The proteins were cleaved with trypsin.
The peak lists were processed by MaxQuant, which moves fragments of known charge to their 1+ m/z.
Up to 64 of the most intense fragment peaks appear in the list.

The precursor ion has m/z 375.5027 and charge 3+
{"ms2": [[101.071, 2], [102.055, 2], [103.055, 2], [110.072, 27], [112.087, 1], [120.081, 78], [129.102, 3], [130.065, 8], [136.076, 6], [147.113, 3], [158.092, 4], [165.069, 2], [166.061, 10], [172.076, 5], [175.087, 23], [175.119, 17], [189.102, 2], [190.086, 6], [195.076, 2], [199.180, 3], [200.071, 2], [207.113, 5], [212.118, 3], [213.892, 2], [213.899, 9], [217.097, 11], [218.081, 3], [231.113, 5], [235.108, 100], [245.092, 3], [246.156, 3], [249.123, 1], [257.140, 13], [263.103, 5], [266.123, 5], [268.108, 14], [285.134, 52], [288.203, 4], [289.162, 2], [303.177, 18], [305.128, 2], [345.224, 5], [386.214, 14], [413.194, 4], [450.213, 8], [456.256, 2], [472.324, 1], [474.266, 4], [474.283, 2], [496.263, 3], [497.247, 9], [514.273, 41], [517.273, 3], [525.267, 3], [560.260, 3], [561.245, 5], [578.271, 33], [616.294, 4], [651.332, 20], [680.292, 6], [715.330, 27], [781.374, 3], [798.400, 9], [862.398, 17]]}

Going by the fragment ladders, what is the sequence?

The 3+ precursor at m/z 375.5027 corresponds to a neutral mass of 1123.486 Da.

y ladder, starting at 19.018 for water plus a proton, read from the C-terminus:
y1 175.119: +156.101 = R
y2 246.156: +71.037 = A
y3 303.177: +57.021 = G
y4 450.213: +147.036 = M(+15.99)
y5 578.271: +128.058 = Q
y6 715.330: +137.059 = H
y7 862.398: +147.068 = F
Beyond the last y ion, up to the whole peptide (MH+): 262.10 = perhaps D + F, or M + M (order unknown)

From these steps alone: <262.10>FHQM[+15.9949]GAR.

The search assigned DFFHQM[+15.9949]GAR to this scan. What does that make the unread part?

The gap of 262.10 is DF, calculated 262.095.
The whole peptide comes to 1123.487 Da, against 1123.486 measured.

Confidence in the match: 0.99
Annotated peaks: [(101.071, "imm Q"), (110.072, "imm H"), (112.087, "imm R-NH3"), (120.081, "imm F"), (158.092, "y1-NH3"), (175.119, "y1"), (217.097, "y4-NH3²⁺"), (235.108, "a2"), (245.092, "b2-H2O"), (246.156, "y2"), (257.140, "int(FH-CO)"), (263.103, "b2"), (266.123, "int(HQ)"), (285.134, "int(FH)"), (303.177, "y3"), (386.214, "y4-CH4SO"), (413.194, "int(FHQ)"), (450.213, "y4"), (514.273, "y5-CH4SO"), (560.260, "int(FFHQ)"), (561.245, "y5-NH3"), (578.271, "y5"), (651.332, "y6-CH4SO"), (715.330, "y6"), (798.400, "y7-CH4SO"), (862.398, "y7")]